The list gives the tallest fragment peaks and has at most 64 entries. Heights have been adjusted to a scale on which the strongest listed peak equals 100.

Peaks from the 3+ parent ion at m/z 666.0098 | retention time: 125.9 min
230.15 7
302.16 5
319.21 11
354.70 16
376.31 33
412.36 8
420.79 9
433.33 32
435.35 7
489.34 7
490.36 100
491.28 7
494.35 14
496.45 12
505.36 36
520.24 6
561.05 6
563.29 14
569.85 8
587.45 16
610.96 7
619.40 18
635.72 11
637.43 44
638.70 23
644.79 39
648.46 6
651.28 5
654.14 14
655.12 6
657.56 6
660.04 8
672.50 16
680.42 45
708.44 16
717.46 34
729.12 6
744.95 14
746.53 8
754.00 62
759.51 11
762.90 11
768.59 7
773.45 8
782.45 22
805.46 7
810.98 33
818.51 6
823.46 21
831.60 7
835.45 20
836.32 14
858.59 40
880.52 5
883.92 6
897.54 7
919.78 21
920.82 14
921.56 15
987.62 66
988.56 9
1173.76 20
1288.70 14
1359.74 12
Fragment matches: 376.31 (y1 +K(+229.16)); 433.33 (y2 +G); 490.36 (y3 +G); 637.43 (y4 +M(+15.99)); 319.21 (y4++); 708.44 (y5 +A); 354.70 (y5++); 823.46 (y6 +D); 412.36 (y6++); 505.36 (y7++ +W); 569.85 (y8++ +E); 672.50 (b4); 759.51 (b5 +S); 858.59 (b6 +V); 987.62 (b7 +E); 494.35 (b7++); 1173.76 (b8 +W); 587.45 (b8++); 1288.70 (b9 +D); 644.79 (b9++); 1359.74 (b10 +A); 680.42 (b10++); 754.00 (b11++ +M(+15.99)); 782.45 (b12++ +G); 810.98 (b13++ +G); 805.46 (y6-H2O); 496.45 (y7-H2O++); 561.05 (y8-H2O++); 744.95 (b11-H2O++); 773.45 (b12-H2O++); 619.40 (y9++ or y4-H2O); 660.04 (precursor-H2O+++); 491.28 (y3 isotope); 988.56 (b7 isotope)
Best candidate: (+229.16)-VDDLSVEWDAM(+15.99)GGK(+229.16) (confident, 99%)
Modified residues: a TMT 6/10/11-plex tag on the N-terminus, oxidation on M11 and a TMT 6/10/11-plex tag on K14 | Elemental formula: C81[13C]8H140N18[15N]2O29S | Calculated monoisotopic mass: 1995.0025 Da | Precursor error: +2.5 ppm | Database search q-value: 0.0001 | Protein match: Fibronectin type III and SPRY domain-containing protein 1 (FSD1, Q9BTV5) | Protein's organism: Homo sapiens | Precursor neutral mass: 1995.008 Da | Residues the ladder does not order: V1-L4

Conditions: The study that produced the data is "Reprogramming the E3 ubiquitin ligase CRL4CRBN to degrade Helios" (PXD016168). In terms of species, the sample is from Homo sapiens. Experimental condition: run type: fraction series; strain: Jurkat; material: cells; health: T-cell acute lymphoblastic leukemia cell line; time: 4 hours; tmt channels: vehicle (DMSO) x3, ALV1 1 µM, ALV2 1 µM; fraction: 11. Peptides were generated by digestion with trypsin. Acquisition: CID on Orbitrap Fusion Lumos. Expect fragment mass errors of up to 0.5 m/z.